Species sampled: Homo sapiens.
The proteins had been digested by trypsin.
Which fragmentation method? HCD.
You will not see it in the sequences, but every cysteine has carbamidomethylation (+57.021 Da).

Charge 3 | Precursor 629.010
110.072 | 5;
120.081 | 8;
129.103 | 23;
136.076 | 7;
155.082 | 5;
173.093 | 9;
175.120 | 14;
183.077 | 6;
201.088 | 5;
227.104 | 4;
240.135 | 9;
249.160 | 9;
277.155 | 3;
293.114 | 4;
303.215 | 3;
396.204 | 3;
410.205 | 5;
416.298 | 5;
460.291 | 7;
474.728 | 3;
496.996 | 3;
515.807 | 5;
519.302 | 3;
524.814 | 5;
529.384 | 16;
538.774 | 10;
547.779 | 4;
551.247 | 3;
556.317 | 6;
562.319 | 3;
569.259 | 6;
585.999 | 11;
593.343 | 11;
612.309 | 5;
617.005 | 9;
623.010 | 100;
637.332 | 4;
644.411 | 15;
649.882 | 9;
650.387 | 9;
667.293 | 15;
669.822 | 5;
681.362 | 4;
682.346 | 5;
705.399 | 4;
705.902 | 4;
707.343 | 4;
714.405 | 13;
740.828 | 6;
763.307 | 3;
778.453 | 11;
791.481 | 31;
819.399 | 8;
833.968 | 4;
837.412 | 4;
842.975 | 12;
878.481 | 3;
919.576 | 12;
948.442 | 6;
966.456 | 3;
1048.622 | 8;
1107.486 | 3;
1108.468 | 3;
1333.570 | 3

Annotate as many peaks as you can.
110.072	immonium H
120.081	immonium F
173.093	a2
175.120	y1
183.077	b2-H2O
201.088	b2
303.215	y2
410.205	b7-H2O(2+)
416.298	y3
460.291	y7(2+)
474.728	b8-H2O(2+)
515.807	y8-H2O(2+)
519.302	y12(3+)
524.814	y8(2+)
529.384	y4
538.774	b9-H2O(2+)
547.779	b9(2+)
562.319	y13(3+)
569.259	b5-H2O
585.999	y14(3+)
593.343	y9(2+)
612.309	b10-H2O(2+)
623.010	prec-H2O(3+)
644.411	y5
649.882	y10(2+)
650.387	y10(2+) isotope
669.822	b11-H2O(2+)
682.346	b6-H2O
705.399	y11-H2O(2+)
705.902	y11-H2O(2+) isotope
714.405	y11(2+)
778.453	y12(2+)
791.481	y6
819.399	b7-H2O
833.968	y13-H2O(2+)
837.412	b7
842.975	y13(2+)
919.576	y7
948.442	b8-H2O
966.456	b8
1048.622	y8

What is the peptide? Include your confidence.
EAEKELHEKFDLLKR
Confidence in the match: probable